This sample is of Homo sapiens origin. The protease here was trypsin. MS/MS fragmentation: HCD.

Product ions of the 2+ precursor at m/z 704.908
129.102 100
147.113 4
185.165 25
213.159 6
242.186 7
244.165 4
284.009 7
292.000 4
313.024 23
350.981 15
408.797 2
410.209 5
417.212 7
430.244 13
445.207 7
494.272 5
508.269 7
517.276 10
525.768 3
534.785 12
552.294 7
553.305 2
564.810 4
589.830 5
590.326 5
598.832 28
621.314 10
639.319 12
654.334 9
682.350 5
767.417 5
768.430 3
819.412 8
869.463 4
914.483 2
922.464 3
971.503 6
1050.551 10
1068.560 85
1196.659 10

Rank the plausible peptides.
  VIKPGFIHSPWK [secure, 99%]

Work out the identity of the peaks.
| m/z | ion |
|---|---|
| 147.113 | y1 +K |
| 430.244 | y3 +PW |
| 517.276 | y4 +S |
| 654.334 | y5 +H |
| 767.417 | y6 +I |
| 914.483 | y7 +F |
| 971.503 | y8 +G |
| 1068.560 | y9 +P |
| 534.785 | y9(2+) |
| 1196.659 | y10 +K |
| 598.832 | y10(2+) |
| 213.159 | b2 +VI |
| 129.102 | y1-18 |
| 1050.551 | y9-18 |
| 589.830 | y10-18(2+) |
| 185.165 | a2 |
| 242.186 | internal IK |
| 552.294 | internal PGFIH |

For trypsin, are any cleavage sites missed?
The peptide contains none.

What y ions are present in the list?
y1, y3, y4, y5, y6, y7, y8, y9 and y10.